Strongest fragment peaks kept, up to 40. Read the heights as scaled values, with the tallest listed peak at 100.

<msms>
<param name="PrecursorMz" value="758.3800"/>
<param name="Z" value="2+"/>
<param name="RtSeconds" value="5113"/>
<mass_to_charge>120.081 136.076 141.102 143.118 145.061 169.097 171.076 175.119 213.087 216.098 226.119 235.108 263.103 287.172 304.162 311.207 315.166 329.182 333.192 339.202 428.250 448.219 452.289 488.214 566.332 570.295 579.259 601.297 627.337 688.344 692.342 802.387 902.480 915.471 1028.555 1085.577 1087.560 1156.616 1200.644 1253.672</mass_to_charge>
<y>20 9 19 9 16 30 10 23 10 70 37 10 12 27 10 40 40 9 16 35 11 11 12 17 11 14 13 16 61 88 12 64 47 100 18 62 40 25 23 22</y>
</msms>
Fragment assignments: 175.119: y1 +R; 688.344: y6; 802.387: y7 +N; 915.471: y8 +L; 1028.555: y9 +I; 1085.577: y10 +G; 1156.616: y11 +A; 1253.672: y12 +P; 627.337: y12^2; 263.103: b2 +FD; 488.214: b5 +PAG; 601.297: b6 +I; 570.295: y11-17^2; 235.108: a2; 141.102: internal-PA-28; 169.097: internal-PA; 213.087: internal-DP; 226.119: internal-PAG; 339.202: internal-PAGI; 452.289: internal-PAGIL; 566.332: internal-PAGILN; 120.081: imm. F
First choice: FDPAGILNPGLMDR
Probability correct: 90%
Chemical formula: C67H106N18O20S; Theoretical neutral mass: 1514.7551 Da; Matched intensity: 63%
Probably mixed in: SGAVLGQPILMDWK, 2+, precursor 757.90. Ions: 145.061: b2; 216.098: b3; 315.166: b4; 333.192: y2; 428.250: b5; 448.219: y3; 579.259: y4; 692.342: y5; 902.480: y7; 1087.560: y9; 1200.644: y10

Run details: Organism(s): Paracoccus denitrificans SD1. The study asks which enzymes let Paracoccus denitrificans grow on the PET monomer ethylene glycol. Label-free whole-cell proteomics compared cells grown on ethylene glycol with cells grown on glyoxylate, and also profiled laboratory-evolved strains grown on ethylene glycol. Experimental condition: material: cells. The digestion used trypsin. The measurements used Orbitrap Exploris 480 as the mass spectrometer and HCD for fragmentation.